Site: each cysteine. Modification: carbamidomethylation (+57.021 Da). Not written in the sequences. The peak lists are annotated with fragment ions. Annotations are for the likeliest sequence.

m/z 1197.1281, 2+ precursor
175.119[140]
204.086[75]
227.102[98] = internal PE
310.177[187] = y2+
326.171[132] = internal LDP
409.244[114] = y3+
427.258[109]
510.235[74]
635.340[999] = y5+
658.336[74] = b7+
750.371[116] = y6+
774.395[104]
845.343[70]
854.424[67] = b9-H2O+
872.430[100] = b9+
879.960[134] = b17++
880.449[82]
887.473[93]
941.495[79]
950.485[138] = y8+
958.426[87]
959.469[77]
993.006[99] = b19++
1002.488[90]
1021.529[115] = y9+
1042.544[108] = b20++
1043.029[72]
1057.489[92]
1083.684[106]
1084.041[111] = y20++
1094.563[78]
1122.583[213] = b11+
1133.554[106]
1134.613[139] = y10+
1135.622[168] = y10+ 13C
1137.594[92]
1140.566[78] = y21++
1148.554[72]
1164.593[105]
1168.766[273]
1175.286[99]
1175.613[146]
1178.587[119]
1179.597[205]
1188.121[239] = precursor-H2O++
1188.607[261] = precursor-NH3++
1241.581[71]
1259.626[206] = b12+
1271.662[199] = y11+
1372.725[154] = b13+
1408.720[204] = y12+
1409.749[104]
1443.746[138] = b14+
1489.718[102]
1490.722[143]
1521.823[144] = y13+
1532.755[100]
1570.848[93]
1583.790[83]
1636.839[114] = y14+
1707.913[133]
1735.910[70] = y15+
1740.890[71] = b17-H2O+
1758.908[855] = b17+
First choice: LLGTSADVDIHHLASLDPEVYK, 99%
Bond coverage: 14 of 21
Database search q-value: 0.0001
Protein: Ubiquitin-protein ligase E3C (UBE3C, Q15386)

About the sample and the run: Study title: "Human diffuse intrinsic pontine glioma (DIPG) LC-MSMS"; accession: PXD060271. Taxonomy: Homo sapiens. Sample details: material: cells; extract: anti-Flag immunoprecipitation. Cleavage enzyme: trypsin. Acquisition details: instrument Q Exactive HF, fragmentation HCD.